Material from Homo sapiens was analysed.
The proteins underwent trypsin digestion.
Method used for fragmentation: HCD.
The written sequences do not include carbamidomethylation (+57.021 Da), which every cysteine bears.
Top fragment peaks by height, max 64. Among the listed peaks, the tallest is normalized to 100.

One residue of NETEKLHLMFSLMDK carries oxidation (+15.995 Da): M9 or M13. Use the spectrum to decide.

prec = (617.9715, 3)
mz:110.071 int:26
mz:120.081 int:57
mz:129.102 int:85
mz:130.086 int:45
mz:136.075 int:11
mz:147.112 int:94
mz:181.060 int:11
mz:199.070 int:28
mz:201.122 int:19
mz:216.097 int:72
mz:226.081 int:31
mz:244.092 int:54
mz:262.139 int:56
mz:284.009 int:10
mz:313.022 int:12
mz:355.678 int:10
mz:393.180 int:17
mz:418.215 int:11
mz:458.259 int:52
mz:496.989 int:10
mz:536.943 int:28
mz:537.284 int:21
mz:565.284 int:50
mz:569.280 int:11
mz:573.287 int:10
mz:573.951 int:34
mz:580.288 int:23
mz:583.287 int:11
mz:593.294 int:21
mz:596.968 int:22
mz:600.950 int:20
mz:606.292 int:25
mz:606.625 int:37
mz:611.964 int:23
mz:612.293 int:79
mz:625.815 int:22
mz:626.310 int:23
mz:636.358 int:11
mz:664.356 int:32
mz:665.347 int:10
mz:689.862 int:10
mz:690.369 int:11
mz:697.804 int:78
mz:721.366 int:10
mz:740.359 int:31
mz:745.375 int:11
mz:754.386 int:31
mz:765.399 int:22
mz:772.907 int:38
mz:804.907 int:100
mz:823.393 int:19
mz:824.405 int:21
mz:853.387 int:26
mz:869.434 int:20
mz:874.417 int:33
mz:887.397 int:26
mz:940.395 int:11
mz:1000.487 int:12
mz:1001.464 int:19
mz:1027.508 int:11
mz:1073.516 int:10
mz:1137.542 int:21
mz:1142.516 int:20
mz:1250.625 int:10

The site that agrees with y3+ at 393.180, y5+ at 593.294 and y6+ at 740.359 is M9 and not M13. Modification site M9, peptide NETEKLHLM[Oxidation]FSLMDK.

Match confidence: high, 99%
Fragment annotation: 147.112 (y1+) | 262.139 (y2+) | 393.180 (y3+) | 593.294 (y5+) | 740.359 (y6+) | 887.397 (y7+) | 1000.487 (y8+) | 1137.542 (y9+) | 1250.625 (y10+) | 625.815 (y10++) | 689.862 (y11++) | 754.386 (y12++) | 804.907 (y13++) | 536.943 (y13+++) | 869.434 (y14++) | 244.092 (b2+) | 129.102 (y1-H2O+) | 130.086 (y1-NH3+) | 745.375 (y12-H2O++) | 772.907 (y13-CH4SO++) | 226.081 (b2-H2O+) | 721.366 (b12-H2O++) | 216.097 (a2+) | 611.964 (precursor-H2O+++) | 612.293 (precursor-NH3+++) | 201.122 (internal SL) | 110.071 (Imm-H) | 120.081 (Imm-F) | 690.369 (y11++ isotope)